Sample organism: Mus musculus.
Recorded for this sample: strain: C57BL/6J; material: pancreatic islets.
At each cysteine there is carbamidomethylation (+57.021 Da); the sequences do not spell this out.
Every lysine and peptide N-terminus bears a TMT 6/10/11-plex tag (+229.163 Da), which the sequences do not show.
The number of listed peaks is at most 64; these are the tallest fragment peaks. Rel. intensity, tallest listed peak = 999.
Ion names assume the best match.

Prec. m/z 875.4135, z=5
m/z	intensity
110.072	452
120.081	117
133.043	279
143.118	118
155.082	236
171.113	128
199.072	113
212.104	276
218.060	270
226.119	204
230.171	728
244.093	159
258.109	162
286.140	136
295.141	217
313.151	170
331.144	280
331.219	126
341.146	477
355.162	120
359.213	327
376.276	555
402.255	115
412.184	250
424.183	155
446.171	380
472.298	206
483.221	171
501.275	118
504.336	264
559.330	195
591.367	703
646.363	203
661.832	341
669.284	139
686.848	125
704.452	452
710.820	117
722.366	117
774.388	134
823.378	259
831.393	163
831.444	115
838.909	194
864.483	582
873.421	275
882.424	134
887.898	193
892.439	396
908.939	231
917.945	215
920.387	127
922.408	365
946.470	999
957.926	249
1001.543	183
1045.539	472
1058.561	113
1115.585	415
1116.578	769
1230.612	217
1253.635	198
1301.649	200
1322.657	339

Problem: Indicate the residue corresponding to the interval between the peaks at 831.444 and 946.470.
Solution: Difference 115.026, in line with aspartate (D) (residue mass 115.027).

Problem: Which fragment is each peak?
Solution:
- y1 +K, 376.276
- y2 +Q, 504.336
- y3 +S, 591.367
- y4 +L, 704.452
- y5 +C, 864.483
- y6 +H, 1001.543
- y6^2+, 501.275
- y7 +G, 1058.561
- y8 +G, 1115.585
- y9 +D, 1230.612
- y10 +A, 1301.649
- y11^2+ +A, 686.848
- y12^2+ +A, 722.366
- y16^2+, 892.439
- b1 +E, 359.213
- b2 +L, 472.298
- b3 +S, 559.330
- b4 +S, 646.363
- b6 +GQ, 831.444
- b7 +D, 946.470
- b8 +V, 1045.539
- b9 +A, 1116.578
- b10 +H, 1253.635
- b11^2+ +S(ph), 710.820
- b13^2+ +PQ, 823.378
- b14^2+ +E, 887.898
- b11-H3PO4, 1322.657
- b11-H3PO4^2+, 661.832
- b13-H3PO4^2+, 774.388
- b14-H3PO4^2+, 838.909
- b15-H3PO4^2+, 882.424
- b15-H2O^2+, 922.408
- b16-H3PO4^2+, 917.945
- b16-H2O^2+, 957.926
- a1, 331.219
- VA-CO internal, 143.118
- PG internal, 155.082
- VA internal, 171.113
- PGG internal, 212.104
- CG internal, 218.060
- PQ internal, 226.119
- QD internal, 244.093
- QE internal, 258.109
- DVA internal, 286.140
- LCG internal, 331.144
- PGGE internal, 341.146
- PQE internal, 355.162
- PGGEA internal, 412.184
- CGLD internal, 446.171
- PGGEAA internal, 483.221
- Imm-H, 110.072
- Imm-C(cam), 133.043
- tag ion, 230.171

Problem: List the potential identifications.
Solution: ELSSGQDVAHS(ph)PQESALCGLDVPGGEAAADGGHCLSQK [confident]

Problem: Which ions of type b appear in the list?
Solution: b1, b2, b3, b4, b6, b7, b8, b9, b10, b11, b13 and b14.

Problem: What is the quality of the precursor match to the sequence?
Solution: Calc. m/z 875.4101, error +3.8 ppm.

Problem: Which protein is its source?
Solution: RNA N(6)-adenosine-methyltransferase METTL16 (Mettl16, Q9CQG2), residues 415 to 452.

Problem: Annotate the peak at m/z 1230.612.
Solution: m/z: 1230.612 | Ion: y9 | Description: the last 9 residues (DGGHCLSQK), charge 1+